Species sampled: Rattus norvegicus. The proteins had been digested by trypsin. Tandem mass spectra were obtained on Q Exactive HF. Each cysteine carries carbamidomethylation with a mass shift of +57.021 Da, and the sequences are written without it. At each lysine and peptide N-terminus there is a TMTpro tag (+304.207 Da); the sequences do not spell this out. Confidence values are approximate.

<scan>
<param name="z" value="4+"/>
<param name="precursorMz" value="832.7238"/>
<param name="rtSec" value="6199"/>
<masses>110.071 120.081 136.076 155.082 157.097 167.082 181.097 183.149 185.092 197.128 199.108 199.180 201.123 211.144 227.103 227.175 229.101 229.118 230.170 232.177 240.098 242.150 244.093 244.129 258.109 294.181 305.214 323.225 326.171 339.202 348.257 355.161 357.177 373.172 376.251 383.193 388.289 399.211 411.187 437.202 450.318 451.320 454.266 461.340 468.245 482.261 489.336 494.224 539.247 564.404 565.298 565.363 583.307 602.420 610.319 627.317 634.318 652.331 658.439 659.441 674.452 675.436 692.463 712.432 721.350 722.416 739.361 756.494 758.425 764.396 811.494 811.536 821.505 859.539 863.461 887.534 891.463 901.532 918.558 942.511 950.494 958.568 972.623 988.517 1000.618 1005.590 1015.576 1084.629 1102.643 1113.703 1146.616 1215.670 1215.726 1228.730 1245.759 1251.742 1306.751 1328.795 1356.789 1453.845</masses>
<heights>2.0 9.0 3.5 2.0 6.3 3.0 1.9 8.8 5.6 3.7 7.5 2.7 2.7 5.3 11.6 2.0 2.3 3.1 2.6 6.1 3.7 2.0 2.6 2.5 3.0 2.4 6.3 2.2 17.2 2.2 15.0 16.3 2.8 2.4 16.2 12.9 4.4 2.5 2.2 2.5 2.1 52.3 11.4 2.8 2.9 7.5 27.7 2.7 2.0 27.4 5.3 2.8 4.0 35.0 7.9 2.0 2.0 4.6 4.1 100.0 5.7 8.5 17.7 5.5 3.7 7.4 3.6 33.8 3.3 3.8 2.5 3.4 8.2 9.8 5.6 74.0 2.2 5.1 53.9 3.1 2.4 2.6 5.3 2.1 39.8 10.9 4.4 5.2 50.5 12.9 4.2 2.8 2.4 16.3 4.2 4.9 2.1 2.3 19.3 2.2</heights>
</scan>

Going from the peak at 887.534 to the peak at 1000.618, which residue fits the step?
Observed difference: 113.084. Matching residue: leucine or isoleucine (L/I). Residue mass: 113.084.

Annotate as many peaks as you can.
155.082 -> int(GP), 157.097 -> int(GV), 167.082 -> int(PS-H2O), 183.149 -> int(PL-CO), 185.092 -> int(PS), 199.108 -> int(PE-CO), 199.180 -> int(IL-CO), 201.123 -> int(VT), 211.144 -> int(PL), 227.103 -> int(PE), 227.175 -> int(IL), 229.101 -> int(PM), 229.118 -> int(LD), 240.098 -> int(EQ-H2O), 242.150 -> int(QL), 244.093 -> int(DQ), 258.109 -> int(EQ), 305.214 -> intact tag, 326.171 -> int(PLD), 339.202 -> int(QPL), 348.257 -> a1+, 355.161 -> int(PEQ), 357.177 -> int(LDQ), 373.172 -> int(DGVT), 376.251 -> b1+, 383.193 -> int(PLDG), 411.187 -> int(PSPE), 451.320 -> y1+, 461.340 -> a2+, 468.245 -> int(PEQL), 482.261 -> int(PLDGV), 489.336 -> b2+, 539.247 -> int(PSPEQ), 564.404 -> y2+, 583.307 -> int(PLDGVT), 602.420 -> b3+, 652.331 -> int(PSPEQL), 659.441 -> b4+, 674.452 -> y3-H2O+, 675.436 -> y3-NH3+, 692.463 -> y3+, 756.494 -> b5+, 821.505 -> y4+, 859.539 -> a6+, 887.534 -> b6+, 901.532 -> y5-NH3+, 918.558 -> y5+, 972.623 -> a7+, 1000.618 -> b7+, 1005.590 -> y6+, 1084.629 -> y7-H2O+, 1102.643 -> y7+, 1113.703 -> b8+, 1215.726 -> y8+, 1228.730 -> b9+, 1328.795 -> a10+, 1356.789 -> b10+, 1453.845 -> b11+

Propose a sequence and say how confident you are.
#1 AILGPMLLDQPLDGVTSSLPSPEQLK | 99%